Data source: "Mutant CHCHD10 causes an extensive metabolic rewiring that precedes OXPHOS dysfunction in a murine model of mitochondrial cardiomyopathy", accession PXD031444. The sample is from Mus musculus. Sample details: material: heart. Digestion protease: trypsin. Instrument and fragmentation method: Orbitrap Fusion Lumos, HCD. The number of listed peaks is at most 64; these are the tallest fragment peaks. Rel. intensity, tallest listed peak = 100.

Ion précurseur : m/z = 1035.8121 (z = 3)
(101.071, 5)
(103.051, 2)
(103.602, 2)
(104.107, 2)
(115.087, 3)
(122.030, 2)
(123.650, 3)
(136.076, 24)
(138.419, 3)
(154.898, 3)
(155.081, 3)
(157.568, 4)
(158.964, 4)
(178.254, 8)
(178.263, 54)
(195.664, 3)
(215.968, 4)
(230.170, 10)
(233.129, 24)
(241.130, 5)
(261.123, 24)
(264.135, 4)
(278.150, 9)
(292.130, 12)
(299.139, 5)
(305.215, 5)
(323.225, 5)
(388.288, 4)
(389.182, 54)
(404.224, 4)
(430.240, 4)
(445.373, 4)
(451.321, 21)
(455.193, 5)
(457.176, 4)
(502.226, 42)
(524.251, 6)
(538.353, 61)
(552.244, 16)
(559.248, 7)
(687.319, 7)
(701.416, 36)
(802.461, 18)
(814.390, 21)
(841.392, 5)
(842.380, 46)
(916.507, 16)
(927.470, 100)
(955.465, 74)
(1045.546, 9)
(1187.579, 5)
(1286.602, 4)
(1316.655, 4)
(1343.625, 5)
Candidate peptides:
  TREDGPWIPYQYYSGSC(cam)ENTYSK(tmtpro) (prob. 99%)
Formula: C132[13C]7H198N32[15N]2O45S
Calculated mass: 3104.4147 Da
Precursor mass error: -0.1 ppm
Cleavages seen: 10 of 22
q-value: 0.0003
Protein: Laminin subunit gamma-1 (Lamc1, P02468)
Protein positions: 164-186
Precursor neutral mass: 3104.414 Da
Fragment assignments:
imm(Q) 101.071
imm(Y) 136.076
int. GP 155.081
int. PY-CO 233.129
b2-NH3 241.130
int. PY 261.123
int. YQ-CO 264.135
int. YQ 292.130
cleaved tag 305.215
int. PYQ 389.182
y1 451.321
int. YQY 455.193
b4 502.226
y2 538.353
int. PYQY 552.244
b5 559.248
y3 701.416
y4 802.461
a7 814.390
b7 842.380
y5 916.507
a8 927.470
b8 955.465
y6 1045.546
y7-H2O 1187.579